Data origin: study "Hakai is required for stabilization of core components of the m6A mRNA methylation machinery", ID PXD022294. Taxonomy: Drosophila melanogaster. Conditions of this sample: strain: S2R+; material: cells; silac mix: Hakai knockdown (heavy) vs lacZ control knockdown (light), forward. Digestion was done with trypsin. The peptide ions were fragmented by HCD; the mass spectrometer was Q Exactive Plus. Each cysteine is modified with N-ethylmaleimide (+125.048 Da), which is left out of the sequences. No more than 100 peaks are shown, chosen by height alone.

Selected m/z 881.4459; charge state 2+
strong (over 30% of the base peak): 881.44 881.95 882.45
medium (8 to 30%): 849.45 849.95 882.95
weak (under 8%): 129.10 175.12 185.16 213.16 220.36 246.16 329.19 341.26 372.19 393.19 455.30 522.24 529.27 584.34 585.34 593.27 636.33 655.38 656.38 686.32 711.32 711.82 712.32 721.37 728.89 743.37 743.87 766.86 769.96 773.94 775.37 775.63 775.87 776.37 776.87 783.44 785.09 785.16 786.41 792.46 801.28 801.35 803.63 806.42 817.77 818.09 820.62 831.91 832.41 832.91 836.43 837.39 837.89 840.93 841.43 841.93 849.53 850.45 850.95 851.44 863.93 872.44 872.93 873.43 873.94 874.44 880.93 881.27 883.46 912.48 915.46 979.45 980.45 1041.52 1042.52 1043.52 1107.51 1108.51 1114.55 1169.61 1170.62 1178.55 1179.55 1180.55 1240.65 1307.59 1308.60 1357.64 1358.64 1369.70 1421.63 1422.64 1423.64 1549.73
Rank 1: VLKNEAQEEKAEM[Oxidation]AR - high
Molecular formula: C72H124N22O27S
Theoretical neutral mass: 1760.8727 Da
Error: +2.6 ppm
Matched intensity: 93%
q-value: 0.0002
Protein: T-complex protein 1 subunit beta (CCT2, Q9W392)
Position in protein: 10-24
Organism: Drosophila melanogaster
Measured neutral mass: 1760.877 Da
Residues whose order the peaks leave open: none
Matched peaks: 175.12 y1, 246.16 y2, 393.19 y3, 522.24 y4, 593.27 y5, 721.37 y6, 979.45 y8, 1107.51 y9, 1178.55 y10, 1307.59 y11, 1421.63 y12, 711.32 y12^2, 1549.73 y13, 775.37 y13^2, 831.91 y14^2, 213.16 b2, 341.26 b3, 455.30 b4, 584.34 b5, 655.38 b6, 783.44 b7, 912.48 b8, 1041.52 b9, 1169.61 b10, 1240.65 b11, 1369.70 b12, 329.19 y3-64, 529.27 y5-64, 786.41 y7-64, 915.46 y8-64, 1043.52 y9-64, 1114.55 y10-64, 1357.64 y12-64, 743.37 y13-64^2, 766.86 y13-17^2, 185.16 a2, 849.45 prec-64^2, 872.44 prec-18^2, 872.93 prec-17^2, 881.44 prec^2, 372.19 int KNE, 585.34 b5 M+1, 656.38 b6 M+1, 711.82 y12^2 M+1, 712.32 y12^2 M+2, 743.87 y13-64^2 M+1, 775.87 y13^2 M+1, 776.37 y13^2 M+2, 776.87 y13^2 M+3, 832.41 y14^2 M+1, 832.91 y14^2 M+2, 849.95 prec-64^2 M+1, 850.45 prec-64^2 M+2, 850.95 prec-64^2 M+3, 873.43 prec-17^2 M+1, 873.94 prec-17^2 M+2, 874.44 prec-17^2 M+3, 881.95 prec^2 M+1, 882.45 prec^2 M+2, 882.95 prec^2 M+3, 980.45 y8 M+1, 1042.52 b9 M+1, 1108.51 y9 M+1, 1170.62 b10 M+1, 1179.55 y10 M+1, 1180.55 y10 M+2, 1308.60 y11 M+1, 1358.64 y12-64 M+1, 1422.64 y12 M+1, 1423.64 y12 M+2